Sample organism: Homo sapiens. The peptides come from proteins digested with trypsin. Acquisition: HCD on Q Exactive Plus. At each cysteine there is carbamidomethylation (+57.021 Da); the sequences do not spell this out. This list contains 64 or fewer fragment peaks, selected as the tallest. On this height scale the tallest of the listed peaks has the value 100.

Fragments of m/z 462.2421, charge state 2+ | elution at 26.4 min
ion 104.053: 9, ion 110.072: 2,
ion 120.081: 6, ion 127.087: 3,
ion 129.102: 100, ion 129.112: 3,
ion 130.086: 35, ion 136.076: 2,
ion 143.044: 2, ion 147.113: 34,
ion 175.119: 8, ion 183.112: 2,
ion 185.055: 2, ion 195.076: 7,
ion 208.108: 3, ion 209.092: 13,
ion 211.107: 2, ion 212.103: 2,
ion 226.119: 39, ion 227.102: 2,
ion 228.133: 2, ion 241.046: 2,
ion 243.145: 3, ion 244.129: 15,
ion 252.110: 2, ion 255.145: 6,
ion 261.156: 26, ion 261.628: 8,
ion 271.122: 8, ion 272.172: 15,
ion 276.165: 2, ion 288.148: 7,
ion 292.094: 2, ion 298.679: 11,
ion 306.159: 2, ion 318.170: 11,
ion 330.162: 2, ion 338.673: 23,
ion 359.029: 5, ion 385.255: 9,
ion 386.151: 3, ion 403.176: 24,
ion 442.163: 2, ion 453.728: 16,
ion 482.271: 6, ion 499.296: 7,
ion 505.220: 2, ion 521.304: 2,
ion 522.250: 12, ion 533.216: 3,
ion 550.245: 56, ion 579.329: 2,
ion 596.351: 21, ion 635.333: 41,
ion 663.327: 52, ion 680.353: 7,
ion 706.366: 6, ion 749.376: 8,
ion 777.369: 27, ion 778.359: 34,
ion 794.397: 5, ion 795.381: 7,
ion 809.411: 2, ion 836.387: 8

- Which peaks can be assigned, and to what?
  147.11 -> y1; 261.16 -> y2; 521.30 -> y4; 288.15 -> b2; 403.18 -> b3; 550.25 -> b4; 663.33 -> b5; 777.37 -> b6; 129.10 -> y1-H2O; 130.09 -> y1-NH3; 243.15 -> y2-H2O; 244.13 -> y2-NH3; 271.12 -> b2-NH3; 386.15 -> b3-NH3; 533.22 -> b4-NH3; 522.25 -> a4; 635.33 -> a5; 749.38 -> a6; 453.73 -> precursor-NH3++; 228.13 -> IN internal; 104.05 -> M immonium; 120.08 -> F immonium; 129.11 -> R immonium

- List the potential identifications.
  MRDFINK (confidence 0.98)

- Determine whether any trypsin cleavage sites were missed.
  1 skipped, after R2.